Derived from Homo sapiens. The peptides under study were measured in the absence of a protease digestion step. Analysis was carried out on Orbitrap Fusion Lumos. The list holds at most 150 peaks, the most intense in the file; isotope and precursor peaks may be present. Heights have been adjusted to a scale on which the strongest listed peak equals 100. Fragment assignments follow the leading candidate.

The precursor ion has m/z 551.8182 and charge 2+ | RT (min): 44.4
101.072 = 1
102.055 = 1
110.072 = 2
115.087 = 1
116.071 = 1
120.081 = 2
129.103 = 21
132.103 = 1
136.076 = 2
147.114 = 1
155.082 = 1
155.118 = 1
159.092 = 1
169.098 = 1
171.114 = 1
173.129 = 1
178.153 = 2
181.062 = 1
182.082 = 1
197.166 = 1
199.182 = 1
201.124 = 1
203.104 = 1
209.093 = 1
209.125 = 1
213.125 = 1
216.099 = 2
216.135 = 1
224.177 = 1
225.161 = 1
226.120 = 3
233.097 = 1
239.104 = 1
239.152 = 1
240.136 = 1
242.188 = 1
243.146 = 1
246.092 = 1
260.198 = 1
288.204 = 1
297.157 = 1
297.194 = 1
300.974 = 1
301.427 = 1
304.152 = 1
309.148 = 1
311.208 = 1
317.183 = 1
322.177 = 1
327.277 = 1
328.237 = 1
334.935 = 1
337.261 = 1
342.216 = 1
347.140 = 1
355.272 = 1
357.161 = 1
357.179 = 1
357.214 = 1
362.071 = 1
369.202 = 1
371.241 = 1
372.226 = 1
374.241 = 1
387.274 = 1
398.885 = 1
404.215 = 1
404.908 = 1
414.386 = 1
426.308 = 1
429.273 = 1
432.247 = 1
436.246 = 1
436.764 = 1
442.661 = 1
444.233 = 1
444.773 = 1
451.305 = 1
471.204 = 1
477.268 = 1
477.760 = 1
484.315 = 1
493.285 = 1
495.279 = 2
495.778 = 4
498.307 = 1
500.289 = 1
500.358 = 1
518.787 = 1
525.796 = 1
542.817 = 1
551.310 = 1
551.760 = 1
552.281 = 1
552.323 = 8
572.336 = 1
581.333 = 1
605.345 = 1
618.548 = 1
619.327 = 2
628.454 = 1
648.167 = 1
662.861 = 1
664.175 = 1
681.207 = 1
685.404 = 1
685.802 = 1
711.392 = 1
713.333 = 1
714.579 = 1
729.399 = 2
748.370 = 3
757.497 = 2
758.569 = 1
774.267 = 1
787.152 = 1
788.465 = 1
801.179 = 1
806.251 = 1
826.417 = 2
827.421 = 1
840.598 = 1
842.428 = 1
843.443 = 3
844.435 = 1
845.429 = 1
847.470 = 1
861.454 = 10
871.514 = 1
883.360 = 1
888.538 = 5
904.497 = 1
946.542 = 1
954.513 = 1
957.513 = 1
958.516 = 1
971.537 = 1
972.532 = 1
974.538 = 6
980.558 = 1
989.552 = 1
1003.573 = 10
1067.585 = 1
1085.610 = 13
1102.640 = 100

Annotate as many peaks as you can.
132.103 (y1+), 260.198 (y2+), 374.241 (y3+), 619.327 (y5+), 748.370 (y6+), 861.454 (y7+), 974.538 (y8+), 242.188 (b2+), 355.272 (b3+), 484.315 (b4+), 729.399 (b6+), 843.443 (b7+), 971.537 (b8+), 357.214 (y3-NH3+), 844.435 (y7-NH3+), 957.513 (y8-NH3+), 224.177 (b2-H2O+), 225.161 (b2-NH3+), 337.261 (b3-H2O+), 581.333 (b5-NH3+), 711.392 (b6-H2O+), 826.417 (b7-NH3+), 954.513 (b8-NH3+), 477.268 (b8-H2O++), 477.760 (b8-NH3++), 327.277 (a3+), 542.817 (prec-H2O++), 1102.640 (prec+), 102.055 (imm. E), 827.421 (b7-NH3+ 13C), 958.516 (y8-NH3+ 13C)

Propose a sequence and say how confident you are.
KLLENMNKL [confident]